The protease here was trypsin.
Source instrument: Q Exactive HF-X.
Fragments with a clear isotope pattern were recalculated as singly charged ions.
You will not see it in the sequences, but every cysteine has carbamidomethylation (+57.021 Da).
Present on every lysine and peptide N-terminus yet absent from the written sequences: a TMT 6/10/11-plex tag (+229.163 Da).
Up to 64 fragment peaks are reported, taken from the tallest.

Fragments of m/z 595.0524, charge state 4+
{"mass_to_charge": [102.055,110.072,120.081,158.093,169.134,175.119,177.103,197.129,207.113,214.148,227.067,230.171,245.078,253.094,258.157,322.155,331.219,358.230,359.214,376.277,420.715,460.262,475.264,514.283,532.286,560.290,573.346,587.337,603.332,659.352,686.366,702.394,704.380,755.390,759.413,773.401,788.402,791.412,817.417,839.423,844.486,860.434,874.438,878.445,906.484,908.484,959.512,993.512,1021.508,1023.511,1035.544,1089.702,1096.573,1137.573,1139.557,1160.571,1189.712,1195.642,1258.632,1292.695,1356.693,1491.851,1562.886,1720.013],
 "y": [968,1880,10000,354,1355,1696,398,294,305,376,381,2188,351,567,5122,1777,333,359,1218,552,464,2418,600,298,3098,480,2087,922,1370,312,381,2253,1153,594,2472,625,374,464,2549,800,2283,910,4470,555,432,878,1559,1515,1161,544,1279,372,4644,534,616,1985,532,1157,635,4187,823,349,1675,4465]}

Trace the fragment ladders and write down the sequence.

The neutral mass calculated from the precursor m/z 595.0524 and charge 4+ is 2376.180 Da.

y ladder, starting at 19.018 for water plus a proton, read from the C-terminus:
y1 175.119: +156.101 = R
y2 322.155: +147.036 = M(+15.99)
y 908.484: +586.329 = an unassigned stretch
y 1023.511: +115.027 = D
y 1160.571: +137.060 = H
y 1356.693: +196.122 = a gap that fits P + V (order open)
The last y ion falls 1020.49 short of MH+, which corresponds to an unassigned stretch

Starting from a proton (1.007), the b series reads from the N-terminus:
b1 359.214: +358.207 = E with the terminal +229.16
b2 460.262: +101.048 = T
b3 573.346: +113.084 = L/I
b4 702.394: +129.048 = E
b5 817.417: +115.023 = D
b6 874.438: +57.021 = G
b7 1021.508: +147.070 = F

Combined: ETLEDGF<196.122>HD<586.329>M[Oxidation]R. These steps give only the mass of each gap. Read L as L or I.

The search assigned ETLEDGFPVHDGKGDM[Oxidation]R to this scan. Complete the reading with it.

196.122 = PV (calculated 196.121)
586.329 = GK[TMT6plex]GD (calculated 586.328)
Its calculated mass is 2376.179 Da, and the precursor gives 2376.180.

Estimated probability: 0.99
Peaks accounted for:
| m/z | ion |
|---|---|
| 102.055 | Imm-E |
| 110.072 | Imm-H |
| 120.081 | Imm-F |
| 158.093 | y1-NH3 |
| 175.119 | y1 |
| 230.171 | whole tag |
| 258.157 | y2-CH4SO |
| 322.155 | y2 |
| 331.219 | a1 |
| 359.214 | b1 |
| 460.262 | b2 |
| 573.346 | b3 |
| 587.337 | int(DGKG) |
| 702.394 | b4 |
| 817.417 | b5 |
| 844.486 | y6-CH4SO |
| 874.438 | b6 |
| 908.484 | y6 |
| 959.512 | y7-CH4SO |
| 993.512 | a7 |
| 1021.508 | b7 |
| 1023.511 | y7 |
| 1096.573 | y8-CH4SO |
| 1160.571 | y8 |
| 1195.642 | y9-CH4SO |
| 1292.695 | y10-CH4SO |
| 1356.693 | y10 |